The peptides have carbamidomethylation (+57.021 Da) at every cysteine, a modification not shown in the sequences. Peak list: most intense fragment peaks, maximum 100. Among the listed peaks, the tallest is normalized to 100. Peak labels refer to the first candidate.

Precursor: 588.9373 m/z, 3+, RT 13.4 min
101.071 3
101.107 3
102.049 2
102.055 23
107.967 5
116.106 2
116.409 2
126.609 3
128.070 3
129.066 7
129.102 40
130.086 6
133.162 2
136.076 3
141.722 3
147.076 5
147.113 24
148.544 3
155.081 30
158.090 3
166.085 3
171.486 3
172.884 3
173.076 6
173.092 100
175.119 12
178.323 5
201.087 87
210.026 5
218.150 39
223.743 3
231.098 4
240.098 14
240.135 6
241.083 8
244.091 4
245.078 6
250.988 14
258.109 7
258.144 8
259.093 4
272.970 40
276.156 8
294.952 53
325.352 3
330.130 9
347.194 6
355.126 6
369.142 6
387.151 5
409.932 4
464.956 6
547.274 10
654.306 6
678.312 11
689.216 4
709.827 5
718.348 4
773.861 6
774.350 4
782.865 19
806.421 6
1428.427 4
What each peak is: y1 +K (147.11), y2 +A (218.15), y3 +E (347.19), y5 +AE (547.27), y6 +M (678.31), y7 +K (806.42), y11++ (654.31), y12++ +Q (718.35), y13++ +E (782.87), b2 +AE (201.09), b3 +E (330.13), y1-H2O (129.10), y1-NH3 (130.09), y12-NH3++ (709.83), y13-H2O++ (773.86), y13-NH3++ (774.35), a2 (173.09), EE-CO internal (231.10), EQ-H2O internal (240.10), EK-H2O internal (240.14), EE-H2O internal (241.08), QD internal (244.09), DE internal (245.08), EQ internal (258.11), EK internal (258.14), EE internal (259.09), EEQ-H2O internal (369.14), EEQ internal (387.15), imm(Q) (101.07), imm(K) (101.11), imm(E) (102.06)
Best match: AEEQDEEKKMAEEAK [99%]
Elemental formula: C71H117N19O31S
Mass error: +1.0 ppm
Bonds covered: 9 of 14

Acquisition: The material is from Xenopus laevis. Experimental condition: material: egg extract replicating chromatin; fraction: band 04. The enzyme used for digestion was trypsin. Tandem mass spectra were obtained on Orbitrap Fusion Lumos.